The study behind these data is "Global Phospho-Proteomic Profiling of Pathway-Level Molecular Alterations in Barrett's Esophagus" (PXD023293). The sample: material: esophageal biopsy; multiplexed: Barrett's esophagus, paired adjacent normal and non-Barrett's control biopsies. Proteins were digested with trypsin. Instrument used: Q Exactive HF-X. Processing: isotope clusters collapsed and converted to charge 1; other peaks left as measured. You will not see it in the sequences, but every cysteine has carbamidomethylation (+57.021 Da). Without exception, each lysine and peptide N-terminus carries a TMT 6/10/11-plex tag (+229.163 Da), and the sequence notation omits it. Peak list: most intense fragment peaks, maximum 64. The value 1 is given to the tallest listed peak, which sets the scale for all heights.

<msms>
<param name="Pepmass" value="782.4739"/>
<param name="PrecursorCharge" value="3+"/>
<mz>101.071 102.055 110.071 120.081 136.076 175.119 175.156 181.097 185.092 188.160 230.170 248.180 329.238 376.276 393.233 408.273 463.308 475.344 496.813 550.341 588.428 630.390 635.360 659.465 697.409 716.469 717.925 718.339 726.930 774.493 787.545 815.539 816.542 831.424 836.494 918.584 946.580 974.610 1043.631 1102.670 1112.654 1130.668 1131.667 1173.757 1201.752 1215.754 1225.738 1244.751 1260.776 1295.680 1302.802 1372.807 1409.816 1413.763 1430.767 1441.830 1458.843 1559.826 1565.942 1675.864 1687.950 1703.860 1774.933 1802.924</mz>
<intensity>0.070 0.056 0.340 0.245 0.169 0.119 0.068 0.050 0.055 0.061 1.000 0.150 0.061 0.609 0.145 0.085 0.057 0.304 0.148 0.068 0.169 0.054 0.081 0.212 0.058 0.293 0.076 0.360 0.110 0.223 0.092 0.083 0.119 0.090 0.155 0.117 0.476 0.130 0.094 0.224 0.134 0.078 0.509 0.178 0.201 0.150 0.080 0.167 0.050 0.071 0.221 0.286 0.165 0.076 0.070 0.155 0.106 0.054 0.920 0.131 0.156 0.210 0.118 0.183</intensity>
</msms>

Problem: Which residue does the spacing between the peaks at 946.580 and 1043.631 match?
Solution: The difference is 97.051, which corresponds to proline (P), residue mass 97.053.

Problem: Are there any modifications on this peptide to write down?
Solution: Nope.

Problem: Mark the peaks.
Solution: 101.071 [Imm-Q], 102.055 [Imm-E], 230.170 [intact tag], 376.276 [y1], 408.273 [b3(2+)], 475.344 [y2], 588.428 [y3], 659.465 [y4], 716.469 [b2], 774.493 [y5], 787.545 [a3], 815.539 [b3], 918.584 [a4], 946.580 [b4], 974.610 [y7], 1043.631 [b5], 1102.670 [y8], 1112.654 [b6-H2O], 1130.668 [b6], 1215.754 [y9], 1225.738 [b7-H2O], 1458.843 [b9]

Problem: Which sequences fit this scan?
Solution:
1. KEVMPSIQSLDALVK (0.99)

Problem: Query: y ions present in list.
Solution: y1, y2, y3, y4, y5, y7, y8 and y9.

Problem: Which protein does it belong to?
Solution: Gastrokine-1 (GKN1, Q9NS71), residues 88 to 102.